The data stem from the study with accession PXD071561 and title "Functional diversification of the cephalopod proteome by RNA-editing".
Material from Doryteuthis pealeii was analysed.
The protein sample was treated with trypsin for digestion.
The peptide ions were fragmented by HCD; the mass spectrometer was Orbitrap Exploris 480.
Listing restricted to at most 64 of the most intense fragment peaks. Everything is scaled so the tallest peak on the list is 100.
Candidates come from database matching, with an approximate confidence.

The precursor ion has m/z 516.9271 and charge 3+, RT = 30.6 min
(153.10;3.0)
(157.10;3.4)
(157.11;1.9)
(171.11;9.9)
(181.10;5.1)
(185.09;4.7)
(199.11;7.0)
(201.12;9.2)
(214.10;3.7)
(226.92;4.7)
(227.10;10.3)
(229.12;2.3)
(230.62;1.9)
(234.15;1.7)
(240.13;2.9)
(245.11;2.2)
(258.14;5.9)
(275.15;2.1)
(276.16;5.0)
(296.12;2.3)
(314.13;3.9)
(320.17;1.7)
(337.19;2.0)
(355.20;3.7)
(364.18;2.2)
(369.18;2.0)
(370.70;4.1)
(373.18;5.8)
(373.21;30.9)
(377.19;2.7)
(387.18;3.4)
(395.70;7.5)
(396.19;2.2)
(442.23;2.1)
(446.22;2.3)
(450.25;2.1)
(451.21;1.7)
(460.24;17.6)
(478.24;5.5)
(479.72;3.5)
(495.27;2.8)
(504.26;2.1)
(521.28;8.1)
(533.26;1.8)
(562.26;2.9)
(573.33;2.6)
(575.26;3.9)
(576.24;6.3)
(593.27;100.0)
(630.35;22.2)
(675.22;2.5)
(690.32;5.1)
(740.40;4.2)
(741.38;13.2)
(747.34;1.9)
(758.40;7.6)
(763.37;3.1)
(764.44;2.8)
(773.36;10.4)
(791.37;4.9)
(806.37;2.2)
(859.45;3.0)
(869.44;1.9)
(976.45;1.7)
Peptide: RYGTDPTQGLSPEK 99%
PTMs: none; Formula: C66H105N19O24; Precursor error: +1.0 ppm; Bonds covered: 11 of 13; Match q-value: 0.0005; Neutral mass: 1547.759 Da
Assignments: 276.16 y2 | 373.21 y3 | 460.24 y4 | 573.33 y5 | 630.35 y6 | 758.40 y7 | 859.45 y8 | 320.17 b2 | 377.19 b3 | 478.24 b4 | 593.27 b5 | 690.32 b6 | 791.37 b7 | 396.19 b7(2+) | 976.45 b9 | 258.14 y2-H2O | 355.20 y3-H2O | 442.23 y4-H2O | 740.40 y7-H2O | 741.38 y7-NH3 | 370.70 y7-H2O(2+) | 230.62 b4-H2O(2+) | 575.26 b5-H2O | 576.24 b5-NH3 | 773.36 b7-H2O | 387.18 b7-H2O(2+) | 451.21 b8-H2O(2+) | 479.72 b9-H2O(2+) | 450.25 a4 | 763.37 a7 | 157.10 internal SP-CO | 171.11 internal GL | 181.10 internal PT-H2O | 185.09 internal SP | 199.11 internal PT | 201.12 internal LS | 227.10 internal PE | 296.12 internal TDP-H2O | 314.13 internal TDP